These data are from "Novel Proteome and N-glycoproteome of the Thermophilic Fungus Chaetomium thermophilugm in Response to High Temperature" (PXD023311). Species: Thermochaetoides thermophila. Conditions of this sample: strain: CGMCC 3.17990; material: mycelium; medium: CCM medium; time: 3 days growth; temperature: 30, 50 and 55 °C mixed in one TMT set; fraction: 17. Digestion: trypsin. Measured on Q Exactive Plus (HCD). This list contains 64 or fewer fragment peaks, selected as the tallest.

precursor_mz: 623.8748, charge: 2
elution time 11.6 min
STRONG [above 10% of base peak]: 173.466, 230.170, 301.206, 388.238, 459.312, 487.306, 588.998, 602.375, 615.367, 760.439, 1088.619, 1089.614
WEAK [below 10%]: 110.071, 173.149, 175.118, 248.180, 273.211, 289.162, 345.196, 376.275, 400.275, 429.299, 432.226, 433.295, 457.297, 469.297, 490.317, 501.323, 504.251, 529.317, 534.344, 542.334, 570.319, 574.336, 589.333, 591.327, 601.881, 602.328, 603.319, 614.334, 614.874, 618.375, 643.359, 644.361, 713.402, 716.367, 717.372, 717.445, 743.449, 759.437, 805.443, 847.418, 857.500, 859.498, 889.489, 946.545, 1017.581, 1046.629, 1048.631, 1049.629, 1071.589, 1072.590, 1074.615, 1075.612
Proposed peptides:
* [TMT6plex]-ASVPETGK[TMT6plex] [near certain, 99%]
Modifications: a TMT 6/10/11-plex tag on the N-terminus and a TMT 6/10/11-plex tag on K8
Elemental formula: C49[13C]8H97N11[15N]2O17
Theoretical neutral mass: 1245.7334 Da
Error: +1.3 ppm
Intensity explained: 36%
Backbone bonds with an ion: 6 of 7
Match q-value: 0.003
Taxon: Chaetomium thermophilum
Neutral mass: 1245.735 Da
Peptide ends: one end was not made by the enzyme
Ion assignments:
y5: 760.439
intact tag: 230.170
b3: 487.306
b2: 388.238
b1: 301.206
a3: 459.312
y3: 534.344
y7: 946.545
a1: 273.211
y1: 376.275
b5: 713.402
y2: 433.295
b3-H2O: 469.297
y6: 859.498